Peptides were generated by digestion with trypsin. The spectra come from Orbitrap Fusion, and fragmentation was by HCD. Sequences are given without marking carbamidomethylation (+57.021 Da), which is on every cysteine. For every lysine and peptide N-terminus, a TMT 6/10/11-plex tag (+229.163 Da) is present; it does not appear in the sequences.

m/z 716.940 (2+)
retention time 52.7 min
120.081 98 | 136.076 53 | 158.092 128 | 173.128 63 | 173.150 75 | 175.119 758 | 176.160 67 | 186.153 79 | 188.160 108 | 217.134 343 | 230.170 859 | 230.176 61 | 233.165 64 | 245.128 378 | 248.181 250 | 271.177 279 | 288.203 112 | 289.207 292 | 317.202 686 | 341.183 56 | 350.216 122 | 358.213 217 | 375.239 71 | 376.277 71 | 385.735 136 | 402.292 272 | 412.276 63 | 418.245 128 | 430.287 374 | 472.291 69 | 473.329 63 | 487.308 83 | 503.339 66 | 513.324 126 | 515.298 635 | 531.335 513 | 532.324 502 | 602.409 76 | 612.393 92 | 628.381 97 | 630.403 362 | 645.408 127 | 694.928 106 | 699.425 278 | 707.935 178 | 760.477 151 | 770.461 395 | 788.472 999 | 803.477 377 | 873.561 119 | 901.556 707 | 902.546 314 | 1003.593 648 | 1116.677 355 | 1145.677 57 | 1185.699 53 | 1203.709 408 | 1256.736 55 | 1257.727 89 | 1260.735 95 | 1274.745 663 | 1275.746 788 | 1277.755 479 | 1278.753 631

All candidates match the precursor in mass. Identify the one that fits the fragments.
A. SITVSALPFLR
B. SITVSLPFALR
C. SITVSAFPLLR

Option A. Per candidate, the matched b and y ions number 15 for A, 11 for B and 13 for C.

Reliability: firm
Peaks accounted for: 788.472 is b6, 230.170 is whole tag, 175.119 is y1, 901.556 is b7, 317.202 is b1, 1003.593 is y9, 515.298 is y4-NH3, 531.335 is b3, 532.324 is y4, 770.461 is b6-H2O, 245.128 is int. PF, 803.477 is y7, 430.287 is b2, 630.403 is b4, 1116.677 is y10, 217.134 is int. PF-CO, 902.546 is y8, 289.207 is a1, 271.177 is y2-NH3, 699.425 is b5-H2O, 402.292 is a2, 358.213 is int. LPF, 707.935 is parent-H2O++, 760.477 is a6, 158.092 is y1-NH3, 418.245 is y3-NH3, 645.408 is y5, 513.324 is b3-H2O, 350.216 is y6-NH3++, 873.561 is a7, 288.203 is y2, 120.081 is imm. F, 628.381 is y5-NH3, 612.393 is b4-H2O, 602.409 is a4, 503.339 is a3, 412.276 is b2-H2O, 1145.677 is b9